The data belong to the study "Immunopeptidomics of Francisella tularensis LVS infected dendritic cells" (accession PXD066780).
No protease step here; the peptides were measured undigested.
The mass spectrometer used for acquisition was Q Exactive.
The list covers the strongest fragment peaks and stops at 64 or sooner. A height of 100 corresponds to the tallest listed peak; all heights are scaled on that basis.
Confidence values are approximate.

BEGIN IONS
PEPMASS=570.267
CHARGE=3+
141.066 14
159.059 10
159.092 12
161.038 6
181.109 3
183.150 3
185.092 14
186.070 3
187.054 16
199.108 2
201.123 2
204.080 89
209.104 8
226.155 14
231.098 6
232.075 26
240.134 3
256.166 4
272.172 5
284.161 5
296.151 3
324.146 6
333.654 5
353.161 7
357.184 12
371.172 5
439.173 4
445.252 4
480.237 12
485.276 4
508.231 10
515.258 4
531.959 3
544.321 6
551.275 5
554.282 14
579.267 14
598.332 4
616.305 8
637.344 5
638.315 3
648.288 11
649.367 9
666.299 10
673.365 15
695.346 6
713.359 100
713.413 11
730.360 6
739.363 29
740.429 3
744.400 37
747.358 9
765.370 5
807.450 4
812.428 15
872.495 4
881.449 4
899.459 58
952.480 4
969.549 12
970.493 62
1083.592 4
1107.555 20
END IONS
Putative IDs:
#1 C(cam)APSWHASVPTRAGPD (99%)
Mods: carbamidomethylation on C1
Elemental formula: C73H109N23O23S
Monoisotopic mass: 1707.7787 Da
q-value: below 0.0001
Protein: Disintegrin and metalloproteinase domain-containing protein 15 (Adam15, O88839)
Protein positions: 179-194
Neutral mass: 1707.779 Da
Residues the ladder does not order: C1-A2, P3-W5, R12-G14, P15-D16
Peak identities: {"713.359": "y7", "204.080": "a2", "970.493": "y10", "899.459": "y9", "739.363": "y14++", "232.075": "b2", "1107.555": "y11", "812.428": "y8", "554.282": "y11++", "579.267": "internal PSWHA", "185.092": "internal PS", "357.184": "y7++", "159.092": "immonium W", "666.299": "internal PSWHAS", "508.231": "internal PSWH", "209.104": "internal HA", "616.305": "y6", "353.161": "internal PSW-H2O", "730.360": "y14-H2O++", "231.098": "y2", "324.146": "internal WH", "695.346": "y7-H2O", "371.172": "internal PSW", "284.161": "internal SVP", "952.480": "y10-H2O", "515.258": "y5", "881.449": "y9-H2O", "296.151": "internal WH-CO", "181.109": "internal HA-CO", "638.315": "y12-H2O++", "199.108": "internal PT"}